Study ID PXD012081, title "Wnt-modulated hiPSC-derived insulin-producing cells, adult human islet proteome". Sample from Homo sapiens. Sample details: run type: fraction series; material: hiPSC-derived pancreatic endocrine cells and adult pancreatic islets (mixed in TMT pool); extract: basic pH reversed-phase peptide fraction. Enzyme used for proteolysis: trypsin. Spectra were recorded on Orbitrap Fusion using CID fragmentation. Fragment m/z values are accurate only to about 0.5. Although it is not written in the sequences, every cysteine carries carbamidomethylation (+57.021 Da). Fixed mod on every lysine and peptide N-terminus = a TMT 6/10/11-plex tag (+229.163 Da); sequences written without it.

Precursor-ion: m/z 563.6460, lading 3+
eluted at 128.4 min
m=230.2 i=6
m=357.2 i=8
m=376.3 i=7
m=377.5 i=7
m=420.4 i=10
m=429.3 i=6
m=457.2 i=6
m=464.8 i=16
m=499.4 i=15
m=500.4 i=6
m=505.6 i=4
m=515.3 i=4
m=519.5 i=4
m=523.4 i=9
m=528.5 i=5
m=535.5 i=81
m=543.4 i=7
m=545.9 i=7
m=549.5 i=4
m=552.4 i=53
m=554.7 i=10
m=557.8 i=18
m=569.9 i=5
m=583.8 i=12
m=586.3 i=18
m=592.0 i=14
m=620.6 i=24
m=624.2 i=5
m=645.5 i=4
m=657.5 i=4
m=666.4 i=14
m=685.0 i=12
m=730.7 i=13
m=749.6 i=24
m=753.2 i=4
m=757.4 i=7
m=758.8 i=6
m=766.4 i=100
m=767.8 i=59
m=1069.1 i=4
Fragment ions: 552.4: y8^2, 586.3: b4, 557.8: parent-18^3, 464.8: b8^2, 499.4: b9-18^2, 583.8: b10^2, 420.4: b7-18^2, 523.4: y2, 376.3: y1, 543.4: y8-18^2, 457.2: b3, 645.5: y10^2
Proposed peptide: GLGEISAASEFK with a sodium ion in place of a proton (+21.982 Da); the site is not settled
How sure: 40%
Also possible: something unlisted (prob. 60%)
Observed mass: 1687.916 Da